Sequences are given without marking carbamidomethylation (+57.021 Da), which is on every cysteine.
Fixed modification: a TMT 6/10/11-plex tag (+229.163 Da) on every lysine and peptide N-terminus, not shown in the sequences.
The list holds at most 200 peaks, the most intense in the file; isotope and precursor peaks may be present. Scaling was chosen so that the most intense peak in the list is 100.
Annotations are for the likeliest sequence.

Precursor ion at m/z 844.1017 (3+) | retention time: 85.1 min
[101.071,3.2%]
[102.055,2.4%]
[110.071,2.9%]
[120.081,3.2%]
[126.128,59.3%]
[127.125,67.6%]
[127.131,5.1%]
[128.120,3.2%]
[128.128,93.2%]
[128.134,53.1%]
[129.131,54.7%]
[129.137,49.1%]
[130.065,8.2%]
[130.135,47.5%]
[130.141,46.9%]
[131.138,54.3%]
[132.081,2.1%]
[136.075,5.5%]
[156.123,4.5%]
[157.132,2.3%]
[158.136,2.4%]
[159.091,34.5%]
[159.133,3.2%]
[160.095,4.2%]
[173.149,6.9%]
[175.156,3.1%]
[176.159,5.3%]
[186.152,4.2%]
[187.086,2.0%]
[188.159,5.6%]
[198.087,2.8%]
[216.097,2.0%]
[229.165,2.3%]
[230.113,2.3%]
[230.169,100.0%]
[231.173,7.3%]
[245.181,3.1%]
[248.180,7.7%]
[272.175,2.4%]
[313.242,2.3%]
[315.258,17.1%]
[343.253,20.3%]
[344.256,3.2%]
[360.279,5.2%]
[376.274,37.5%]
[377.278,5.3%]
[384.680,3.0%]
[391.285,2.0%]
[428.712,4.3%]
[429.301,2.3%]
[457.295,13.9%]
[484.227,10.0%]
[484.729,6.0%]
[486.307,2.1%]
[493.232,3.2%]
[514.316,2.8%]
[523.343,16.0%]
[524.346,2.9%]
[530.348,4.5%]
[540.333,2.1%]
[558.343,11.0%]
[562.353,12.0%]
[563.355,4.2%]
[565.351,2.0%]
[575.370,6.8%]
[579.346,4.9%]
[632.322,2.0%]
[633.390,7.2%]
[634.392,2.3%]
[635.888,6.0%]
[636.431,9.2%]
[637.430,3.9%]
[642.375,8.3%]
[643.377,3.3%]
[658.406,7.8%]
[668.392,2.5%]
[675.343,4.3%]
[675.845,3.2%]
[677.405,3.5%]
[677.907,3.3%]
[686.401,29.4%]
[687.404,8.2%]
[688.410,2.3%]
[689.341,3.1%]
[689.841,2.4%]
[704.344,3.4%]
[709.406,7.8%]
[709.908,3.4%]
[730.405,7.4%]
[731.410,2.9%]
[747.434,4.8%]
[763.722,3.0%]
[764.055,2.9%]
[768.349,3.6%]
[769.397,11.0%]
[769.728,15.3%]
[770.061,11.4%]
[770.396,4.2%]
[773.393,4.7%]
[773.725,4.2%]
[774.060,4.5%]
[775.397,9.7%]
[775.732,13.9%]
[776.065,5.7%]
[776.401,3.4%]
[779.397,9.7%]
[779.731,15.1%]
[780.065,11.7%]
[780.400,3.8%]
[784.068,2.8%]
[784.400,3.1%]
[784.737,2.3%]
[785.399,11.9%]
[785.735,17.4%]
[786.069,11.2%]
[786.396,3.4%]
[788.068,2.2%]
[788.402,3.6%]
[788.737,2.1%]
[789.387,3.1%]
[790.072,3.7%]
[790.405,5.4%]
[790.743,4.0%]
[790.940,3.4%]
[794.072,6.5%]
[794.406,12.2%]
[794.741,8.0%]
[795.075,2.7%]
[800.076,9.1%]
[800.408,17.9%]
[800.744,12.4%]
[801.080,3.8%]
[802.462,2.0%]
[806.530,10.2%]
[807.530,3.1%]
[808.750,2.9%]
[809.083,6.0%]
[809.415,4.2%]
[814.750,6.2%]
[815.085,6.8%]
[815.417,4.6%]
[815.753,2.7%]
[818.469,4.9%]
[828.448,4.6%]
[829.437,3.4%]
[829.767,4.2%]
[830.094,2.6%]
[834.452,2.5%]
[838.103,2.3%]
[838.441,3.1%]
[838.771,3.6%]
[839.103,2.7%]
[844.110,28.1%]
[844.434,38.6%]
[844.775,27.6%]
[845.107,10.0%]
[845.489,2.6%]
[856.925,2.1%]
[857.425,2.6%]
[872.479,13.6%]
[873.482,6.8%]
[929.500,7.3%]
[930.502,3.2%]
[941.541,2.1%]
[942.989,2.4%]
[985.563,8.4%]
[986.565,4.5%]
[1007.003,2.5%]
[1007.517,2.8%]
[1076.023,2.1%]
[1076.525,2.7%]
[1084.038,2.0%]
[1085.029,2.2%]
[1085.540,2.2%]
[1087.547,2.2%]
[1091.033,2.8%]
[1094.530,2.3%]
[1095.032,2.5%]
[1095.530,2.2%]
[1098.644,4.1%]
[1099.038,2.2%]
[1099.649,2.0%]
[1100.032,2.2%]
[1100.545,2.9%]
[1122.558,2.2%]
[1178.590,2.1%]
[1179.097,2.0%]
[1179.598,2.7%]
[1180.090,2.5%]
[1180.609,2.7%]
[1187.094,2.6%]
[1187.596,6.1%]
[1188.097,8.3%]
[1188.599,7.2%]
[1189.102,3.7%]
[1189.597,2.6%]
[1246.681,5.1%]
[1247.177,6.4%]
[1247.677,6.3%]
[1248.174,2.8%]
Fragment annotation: 376.27 is y1 +K | 562.35 is y2 +W | 633.39 is y3 +A | 747.43 is y4 +N | 818.47 is y5 +A | 493.23 is y6^2+ +E[Cation:Ca] | 1094.53 is y17^2+ | 343.25 is b1 +I | 457.30 is b2 +N | 558.34 is b3 +T | 686.40 is b4 +Q | 872.48 is b5 +W | 985.56 is b6 +L | 1098.64 is b7 +L | 730.41 is y4-NH3 | 484.23 is y6-H2O^2+ | 540.33 is b3-H2O | 668.39 is b4-H2O | 315.26 is a1 | 429.30 is a2 | 530.35 is a3 | 658.41 is a4 | 838.10 is prec-H2O^3+ | 101.07 is immonium Q | 159.09 is immonium W | 230.17 is whole tag | 126.13 is reporter ion | 127.13 is reporter ion | 127.13 is reporter ion | 128.13 is reporter ion | 128.13 is reporter ion | 129.13 is reporter ion | 129.14 is reporter ion | 130.14 is reporter ion | 130.14 is reporter ion | 131.14 is reporter ion | 160.10 is immonium W isotope | 231.17 is whole tag isotope | 344.26 is b1 isotope | 377.28 is y1 isotope | 484.73 is y6-H2O^2+ isotope | 563.36 is y2 isotope | 634.39 is y3 isotope | 687.40 is b4 isotope | 688.41 is b4 2nd isotope | 731.41 is y4-NH3 isotope | 838.44 is prec-H2O^3+ isotope | 838.77 is prec-H2O^3+ 2nd isotope | 839.10 is prec-H2O^3+ 3rd isotope | 873.48 is b5 isotope | 986.57 is b6 isotope | 1095.03 is y17^2+ isotope | 1095.53 is y17^2+ 2nd isotope | 1099.65 is b7 isotope
Suggested sequence: INTQWLLTSGTTEANAWK plus a calcium ion in place of two protons (+37.947 Da), site not determined
Assignment confidence: strong
Protein match: Streptavidin (P22629)
Protein's organism: Streptomyces avidinii
Neutral mass: 2529.283 Da

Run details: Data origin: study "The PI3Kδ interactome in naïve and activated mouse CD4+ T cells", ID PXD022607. Derived from Mus musculus. Sample conditions: material: CD4+ T cell blasts; extract: streptavidin affinity purification; mixed: p110δ-AviTag vs control pull-down, unstimulated vs TCR-stimulated. Digested with trypsin. MS instrument: Q Exactive Plus | fragmentation: HCD.